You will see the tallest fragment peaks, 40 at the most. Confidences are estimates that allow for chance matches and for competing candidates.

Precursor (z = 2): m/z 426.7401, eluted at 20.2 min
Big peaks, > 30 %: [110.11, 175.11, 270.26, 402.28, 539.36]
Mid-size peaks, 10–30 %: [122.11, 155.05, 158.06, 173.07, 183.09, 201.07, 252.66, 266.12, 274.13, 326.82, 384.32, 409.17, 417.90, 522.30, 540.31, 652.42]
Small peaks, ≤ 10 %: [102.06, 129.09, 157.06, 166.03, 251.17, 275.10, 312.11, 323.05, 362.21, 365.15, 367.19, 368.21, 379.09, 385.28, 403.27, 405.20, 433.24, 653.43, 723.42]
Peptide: EAIHQVR
Estimated probability: 99%
Mods: none
Mass error: +5.0 ppm
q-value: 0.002
Source protein: Acetyl-CoA carboxylase, putative (Tb08.10K10.720, Q57YR7)
Species: Trypanosoma brucei
Peptide ends: one end was not made by the enzyme
Marked peaks: 102.06 is a1 | 110.11 is imm H | 157.06 is y1-H2O | 158.06 is y1-NH3 | 173.07 is a2 | 175.11 is y1 | 183.09 is b2-H2O | 201.07 is b2 | 270.26 is y4++ | 274.13 is y2 | 326.82 is y5++ | 362.21 is y6++ | 384.32 is y3-H2O | 402.28 is y3 | 403.27 is y3 isotope | 417.90 is precursor-H2O++ | 433.24 is b4-H2O | 522.30 is y4-NH3 | 539.36 is y4 | 540.31 is y4 isotope | 652.42 is y5 | 653.43 is y5 isotope | 723.42 is y6

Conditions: The sample under study is from Trypanosoma brucei. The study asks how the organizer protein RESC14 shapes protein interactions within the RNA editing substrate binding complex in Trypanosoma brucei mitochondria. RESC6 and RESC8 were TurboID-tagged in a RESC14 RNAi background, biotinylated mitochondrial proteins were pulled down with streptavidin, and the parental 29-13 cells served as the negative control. Conditions of this sample: strain: procyclic form 29-13; material: mitochondrial extract; extract: streptavidin pulldown of biotinylated proteins; genotype: RESC8-TurboID, RESC14 RNAi. The digest was prepared with trypsin. Acquired on Orbitrap Fusion Lumos with HCD. MS2 resolution: low (0.5 m/z tolerance).